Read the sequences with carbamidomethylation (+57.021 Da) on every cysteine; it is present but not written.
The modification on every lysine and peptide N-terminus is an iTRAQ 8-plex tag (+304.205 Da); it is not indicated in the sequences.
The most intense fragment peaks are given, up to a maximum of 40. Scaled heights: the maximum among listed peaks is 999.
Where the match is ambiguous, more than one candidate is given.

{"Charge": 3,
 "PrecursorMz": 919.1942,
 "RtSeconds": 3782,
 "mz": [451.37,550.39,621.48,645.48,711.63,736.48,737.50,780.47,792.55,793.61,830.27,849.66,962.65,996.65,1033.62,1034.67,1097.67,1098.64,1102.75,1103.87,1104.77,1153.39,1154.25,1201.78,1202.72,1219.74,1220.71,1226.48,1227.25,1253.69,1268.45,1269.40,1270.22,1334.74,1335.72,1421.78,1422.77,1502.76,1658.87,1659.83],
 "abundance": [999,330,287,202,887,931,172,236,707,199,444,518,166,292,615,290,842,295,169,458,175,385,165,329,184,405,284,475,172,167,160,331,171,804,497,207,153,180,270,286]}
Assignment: LNLFIGASVDPAGVTM[Oxidation]IDAVK
Confidence in the match: 90%
Mods: oxidation on M16; Formula: C110[13C]14H207N29[15N]2O36S; Mass error: +5.7 ppm; Explained intensity: 88%; Observed mass: 2754.561 Da
Assigned peaks:
451.37  y_1
736.48  y_4
711.63  y_11^2
1097.67  y_7
1334.74  b_10
792.55  b_4
1033.62  b_7
849.66  y_5
1335.72  b_10+i
1103.87  b_19^2
830.27  b_14^2
1219.74  b_9
1153.39  b_20^2
550.39  y_2
1201.78  b_9-H2O
1098.64  y_7+i
996.65  y_6
1034.67  b_7+i
621.48  y_3
1659.83  b_14+i
1220.71  b_9+i
1658.87  b_14
780.47  b_13^2
1421.78  y_11
645.48  b_3
793.61  b_4+i
1502.76  b_12
737.50  y_4+i
1102.75  b_8-H2O
1253.69  y_9
962.65  b_6
1422.77  y_11+i

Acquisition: Taxon: Rattus rattus. The sample: material: INS-1E insulinoma cells; strain: INS-1E. Cleavage enzyme: trypsin. Setup: LTQ Orbitrap Velos, CID. Fragment masses are of low resolution, good to about 0.5 m/z.